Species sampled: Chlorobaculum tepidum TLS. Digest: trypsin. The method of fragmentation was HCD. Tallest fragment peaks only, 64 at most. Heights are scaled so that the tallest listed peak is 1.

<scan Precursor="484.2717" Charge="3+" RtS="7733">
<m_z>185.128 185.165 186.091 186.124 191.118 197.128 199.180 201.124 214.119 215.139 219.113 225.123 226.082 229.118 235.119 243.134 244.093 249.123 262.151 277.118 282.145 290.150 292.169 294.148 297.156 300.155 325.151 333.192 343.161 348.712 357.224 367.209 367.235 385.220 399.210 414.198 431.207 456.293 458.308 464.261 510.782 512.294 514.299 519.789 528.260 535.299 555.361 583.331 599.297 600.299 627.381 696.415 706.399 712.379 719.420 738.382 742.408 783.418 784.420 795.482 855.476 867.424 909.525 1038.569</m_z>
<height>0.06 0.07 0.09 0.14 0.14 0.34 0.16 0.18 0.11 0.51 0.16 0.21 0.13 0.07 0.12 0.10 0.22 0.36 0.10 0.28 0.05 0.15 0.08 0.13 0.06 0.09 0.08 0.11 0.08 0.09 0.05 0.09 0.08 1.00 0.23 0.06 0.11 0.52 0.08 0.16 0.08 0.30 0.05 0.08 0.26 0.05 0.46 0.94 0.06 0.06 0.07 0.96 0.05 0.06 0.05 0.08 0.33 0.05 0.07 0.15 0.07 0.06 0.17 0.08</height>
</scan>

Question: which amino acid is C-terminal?
R, that is, arginine.

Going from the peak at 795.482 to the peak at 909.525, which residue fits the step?
The step is 114.043; asparagine (N) has residue mass 114.043 and matches it.

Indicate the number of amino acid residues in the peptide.
Residue count: 13.

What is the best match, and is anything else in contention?
ELGLENVIALHSR
Probability: 0.99

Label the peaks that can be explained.
696.415 -> y6 | 583.331 -> y5 | 215.139 -> a2 | 512.294 -> y4 | 399.210 -> y3 | 225.123 -> b2-H2O | 909.525 -> y8 | 795.482 -> y7 | 262.151 -> y2 | 243.134 -> b2 | 348.712 -> y6 2+ | 300.155 -> b3 | 343.161 -> int ENV | 519.789 -> y9 2+ | 1038.569 -> y9 | 292.169 -> y5 2+ | 510.782 -> y9-H2O 2+ | 325.151 -> int ENV-H2O | 414.198 -> int GLEN | 282.145 -> b3-H2O
Apparently also in the isolation window: FEVAFAALAPHM[Oxidation]K [z=3] - 277.118 -> b2 | 294.148 -> y2 | 431.207 -> y3 | 528.260 -> y4 | 599.297 -> y5 | 712.379 -> y6 | 783.418 -> y7